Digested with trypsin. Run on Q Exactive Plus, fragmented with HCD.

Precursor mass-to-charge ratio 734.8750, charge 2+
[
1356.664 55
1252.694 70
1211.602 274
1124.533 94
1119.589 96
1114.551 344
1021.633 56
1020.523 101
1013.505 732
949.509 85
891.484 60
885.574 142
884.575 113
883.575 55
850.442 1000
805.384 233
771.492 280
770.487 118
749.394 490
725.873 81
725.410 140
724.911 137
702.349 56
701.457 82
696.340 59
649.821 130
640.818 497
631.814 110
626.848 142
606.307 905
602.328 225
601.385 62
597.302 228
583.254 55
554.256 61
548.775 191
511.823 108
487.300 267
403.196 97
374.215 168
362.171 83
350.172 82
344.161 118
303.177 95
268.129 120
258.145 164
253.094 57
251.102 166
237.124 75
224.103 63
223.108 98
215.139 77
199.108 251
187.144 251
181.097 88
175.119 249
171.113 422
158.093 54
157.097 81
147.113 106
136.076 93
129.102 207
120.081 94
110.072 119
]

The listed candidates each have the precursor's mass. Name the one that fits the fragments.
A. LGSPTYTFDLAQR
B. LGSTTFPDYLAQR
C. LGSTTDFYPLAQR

(A)

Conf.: 99%
Peak identities: 120.08 [F immonium], 136.08 [Y immonium], 158.09 [y(1)-NH3], 171.11 [b(2)], 175.12 [y(1)], 181.10 [internal PT-H2O], 199.11 [internal PT], 258.15 [b(3)], 303.18 [y(2)], 344.16 [internal PTY-H2O], 362.17 [internal PTY], 374.22 [y(3)], 487.30 [y(4)], 548.78 [y(9)-H2O²⁺], 597.30 [y(10)-H2O²⁺], 602.33 [y(5)], 606.31 [y(10)²⁺], 640.82 [y(11)-H2O²⁺], 649.82 [y(11)²⁺], 702.35 [b(7)-H2O], 725.87 [precursor-H2O²⁺], 749.39 [y(6)], 850.44 [y(7)], 1013.51 [y(8)], 1114.55 [y(9)], 1211.60 [y(10)]